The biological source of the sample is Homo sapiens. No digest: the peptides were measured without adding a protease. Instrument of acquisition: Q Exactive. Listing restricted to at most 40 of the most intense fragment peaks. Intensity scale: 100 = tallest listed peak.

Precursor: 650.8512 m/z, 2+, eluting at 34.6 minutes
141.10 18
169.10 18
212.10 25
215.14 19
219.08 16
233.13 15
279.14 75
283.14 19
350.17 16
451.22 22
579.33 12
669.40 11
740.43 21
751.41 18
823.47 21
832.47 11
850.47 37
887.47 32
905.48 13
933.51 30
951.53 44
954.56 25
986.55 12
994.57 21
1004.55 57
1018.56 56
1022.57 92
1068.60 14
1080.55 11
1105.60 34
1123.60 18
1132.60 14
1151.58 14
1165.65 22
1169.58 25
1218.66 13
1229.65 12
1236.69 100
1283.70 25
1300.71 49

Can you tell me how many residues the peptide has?
13 residues in total.

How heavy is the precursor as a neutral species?
The neutral mass is 1299.688 Da, from (m/z − 1.00728) × 2.

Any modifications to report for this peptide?
Yes. To report: oxidation on M12.

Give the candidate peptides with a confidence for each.
APNPAKATVTAM[Oxidation]I
Match confidence: firm
Other possibilities: none

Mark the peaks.
1022.57 -> b11+; 279.14 -> y2+; 1004.55 -> b11-H2O+; 1018.56 -> y10+; 951.53 -> b10+; 850.47 -> b9+; 1105.60 -> b12-CH4SO+; 933.51 -> b10-H2O+; 954.56 -> y10-CH4SO+; 212.10 -> int PN; 451.22 -> b5+; 1165.65 -> y12-CH4SO+; 994.57 -> a11+; 283.14 -> b3+; 215.14 -> y2-CH4SO+; 751.41 -> b8+; 141.10 -> a2+; 169.10 -> b2+; 219.08 -> int AM[Oxidation]; 350.17 -> y3+; 1068.60 -> y11-CH4SO+; 1132.60 -> y11+; 1151.58 -> b12-H2O+; 579.33 -> b6+; 1229.65 -> y12+; 832.47 -> b9-H2O+

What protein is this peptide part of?
Double-stranded RNA-binding protein Staufen homolog 1 (STAU1, O95793), residues 443 to 455.

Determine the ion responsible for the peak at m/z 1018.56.
The identity of the m/z 1018.56 peak is y10+: the last 10 residues (PAKATVTAMI), charge 1+.

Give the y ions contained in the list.
y2, y3, y10, y11 and y12.

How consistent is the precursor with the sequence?
The calculated m/z is 650.8501, so the error is +1.7 ppm.